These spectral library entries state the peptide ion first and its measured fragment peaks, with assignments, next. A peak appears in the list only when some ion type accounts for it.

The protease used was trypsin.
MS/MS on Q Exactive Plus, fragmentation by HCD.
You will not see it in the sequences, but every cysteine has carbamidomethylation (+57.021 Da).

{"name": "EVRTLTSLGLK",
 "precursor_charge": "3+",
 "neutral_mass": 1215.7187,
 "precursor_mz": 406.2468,
 "peak_list": [[86.10, 9999, "L/I immonium"], [102.06, 470, "a1"], [112.09, 487, "R-NH3 immonium"], [129.10, 2964, "y1-H2O"], [130.09, 1788, "y1-NH3"], [147.11, 2201, "y1"], [201.12, 785, "a2"], [229.12, 308, "b2"], [258.14, 480, "internal SLG"], [260.20, 520, "y2"], [317.22, 1104, "y3"], [367.21, 393, "b3-H2O"], [430.30, 631, "y4"], [468.26, 1466, "b4-H2O"], [486.26, 302, "b4"], [517.33, 845, "y5"], [581.34, 773, "b5-H2O"], [618.38, 485, "y6"]]}
Estimated probability: 99%

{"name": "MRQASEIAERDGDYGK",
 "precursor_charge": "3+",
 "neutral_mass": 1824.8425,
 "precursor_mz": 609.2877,
 "peak_list": [[129.10, 4206, "y1-H2O"], [130.09, 2236, "y1-NH3"], [136.08, 1869, "Y immonium"], [147.11, 2629, "y1"], [186.12, 879, "y2-H2O"], [187.11, 1024, "y2-NH3"], [204.13, 2279, "y2"], [271.12, 604, "b2-NH3"], [288.15, 374, "b2"], [343.16, 235, "b6-H2O^2"], [367.20, 3728, "y3"], [487.25, 351, "b4"], [539.24, 1254, "y5"], [562.27, 447, "y10^2"], [574.28, 277, "b5"], [586.80, 1146, "b10^2"], [603.62, 332, "prec-NH3^3"], [635.80, 269, "b11-NH3^2"], [644.31, 3288, "b11^2"], [654.27, 463, "y6"], [703.32, 2136, "b6"], [721.33, 391, "b13-H2O^2"], [730.33, 9999, "b13^2"], [761.34, 301, "y14-NH3^2"], [811.86, 711, "b14^2"], [816.40, 472, "b7"], [840.37, 1806, "b15^2"], [887.44, 374, "b8"], [1010.46, 363, "y9"], [1016.48, 515, "b9"]]}
Estimated probability: 99%

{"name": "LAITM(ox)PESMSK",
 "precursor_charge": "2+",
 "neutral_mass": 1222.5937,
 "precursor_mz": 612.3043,
 "peak_list": [[86.10, 9999, "L/I immonium"], [102.05, 906, "E immonium"], [129.10, 4065, "y1-H2O"], [130.09, 1670, "y1-NH3"], [147.11, 2785, "y1"], [157.13, 1726, "a2"], [185.13, 2269, "b2"], [187.14, 705, "internal IT-CO"], [197.13, 398, "internal IT-H2O"], [215.14, 977, "internal IT"], [234.14, 558, "y2"], [249.09, 406, "internal TM(ox)"], [314.13, 297, "internal PES"], [452.21, 648, "y4"], [603.31, 294, "prec-H2O^2"], [678.31, 3957, "y6"], [761.34, 560, "y7-CH4SO"], [825.34, 731, "y7"], [862.39, 798, "y8-CH4SO"], [926.38, 1133, "y8"], [1039.46, 364, "y9"]]}
Estimated probability: 99%